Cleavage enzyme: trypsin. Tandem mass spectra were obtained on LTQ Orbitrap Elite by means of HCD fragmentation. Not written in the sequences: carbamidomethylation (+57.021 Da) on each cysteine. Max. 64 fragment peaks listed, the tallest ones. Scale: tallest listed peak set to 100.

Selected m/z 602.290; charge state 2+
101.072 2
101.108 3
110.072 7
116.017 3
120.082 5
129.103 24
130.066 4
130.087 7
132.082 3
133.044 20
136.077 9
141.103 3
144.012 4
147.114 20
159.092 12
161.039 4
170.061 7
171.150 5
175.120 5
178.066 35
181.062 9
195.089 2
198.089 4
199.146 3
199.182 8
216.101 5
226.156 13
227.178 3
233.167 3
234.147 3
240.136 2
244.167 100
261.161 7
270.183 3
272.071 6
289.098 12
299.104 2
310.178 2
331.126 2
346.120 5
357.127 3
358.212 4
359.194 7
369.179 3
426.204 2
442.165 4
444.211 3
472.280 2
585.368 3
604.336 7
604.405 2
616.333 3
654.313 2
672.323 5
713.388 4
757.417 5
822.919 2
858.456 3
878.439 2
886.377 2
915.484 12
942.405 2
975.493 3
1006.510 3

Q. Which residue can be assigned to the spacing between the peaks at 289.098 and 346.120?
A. Between the peaks lies a gap of 57.022, matching glycine (G), for which the residue mass is 57.021.

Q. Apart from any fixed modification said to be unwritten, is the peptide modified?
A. No, none to report.

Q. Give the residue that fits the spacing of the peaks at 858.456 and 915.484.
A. Between the peaks lies a gap of 57.028, matching glycine (G), for which the residue mass is 57.021.

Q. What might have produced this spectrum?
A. CQGTGDLIDPK - 99%

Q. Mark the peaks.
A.
- y2, 244.17
- y1-H2O, 129.10
- a1, 133.04
- y1, 147.11
- y2-H2O, 226.16
- y9, 915.48
- b2, 289.10
- internal LI-CO, 199.18
- y3, 359.19
- y1-NH3, 130.09
- b2-NH3, 272.07
- b3, 346.12
- internal GTG, 216.10
- y7, 757.42
- internal GTG-H2O, 198.09
- internal LI, 227.18
- y8, 858.46
- y5, 585.37
- imm K, 101.11
- imm Q, 101.07
- internal GTGD, 331.13
- b9-H2O, 942.41
- y4, 472.28

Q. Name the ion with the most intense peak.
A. The peak at m/z 244.167 is assigned to y2, which represents the last 2 residues (PK), charge 1+.

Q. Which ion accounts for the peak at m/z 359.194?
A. The signal at m/z 359.194 is annotated y3: the last 3 residues (DPK), charge 1+.

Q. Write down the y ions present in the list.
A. y1, y2, y3, y4, y5, y7, y8 and y9.